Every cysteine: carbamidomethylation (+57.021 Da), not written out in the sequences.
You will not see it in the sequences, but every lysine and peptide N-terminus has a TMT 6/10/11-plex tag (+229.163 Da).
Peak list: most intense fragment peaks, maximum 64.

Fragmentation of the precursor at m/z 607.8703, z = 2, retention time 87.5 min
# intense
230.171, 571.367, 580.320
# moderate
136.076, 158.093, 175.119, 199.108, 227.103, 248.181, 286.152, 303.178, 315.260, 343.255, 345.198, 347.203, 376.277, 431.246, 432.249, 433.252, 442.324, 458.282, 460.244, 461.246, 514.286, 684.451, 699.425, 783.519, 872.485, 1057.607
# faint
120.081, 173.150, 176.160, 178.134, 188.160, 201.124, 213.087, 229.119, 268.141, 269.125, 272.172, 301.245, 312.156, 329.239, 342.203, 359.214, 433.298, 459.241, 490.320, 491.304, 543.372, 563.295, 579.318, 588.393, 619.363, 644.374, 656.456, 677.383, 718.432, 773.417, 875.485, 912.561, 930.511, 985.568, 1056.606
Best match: IVELVEQR (almost certain, 99%)
Modifications: only the fixed ones | Elemental formula: C51[13C]4H96N13[15N]O16 | Calculated monoisotopic mass: 1213.7233 Da | Cleavages seen: 7 of 7 | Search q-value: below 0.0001 | Protein: Spectrin beta chain (Sptbn4, Q8VIE5) | Species: Mus musculus | Measured neutral mass: 1213.726 Da | Residues whose order the peaks leave open: none
Annotated peaks:
158.093 → y1-NH3
175.119 → y1
230.171 → intact tag
286.152 → y2-NH3
303.178 → y2
315.260 → a1
342.203 → int. VEL
343.255 → b1
442.324 → b2
543.372 → a3
571.367 → b3
644.374 → y5
656.456 → a4
684.451 → b4
773.417 → y6
783.519 → b5
872.485 → y7
912.561 → b6

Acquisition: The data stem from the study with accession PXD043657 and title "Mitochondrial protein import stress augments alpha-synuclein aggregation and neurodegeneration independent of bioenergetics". Biological source: Mus musculus. Sample details: material: spinal cord, Triton X-100 insoluble fraction; extract: 0.5% Triton X-100 insoluble fraction. Digestion: trypsin. The experiment used Orbitrap Fusion Lumos as its mass spectrometer.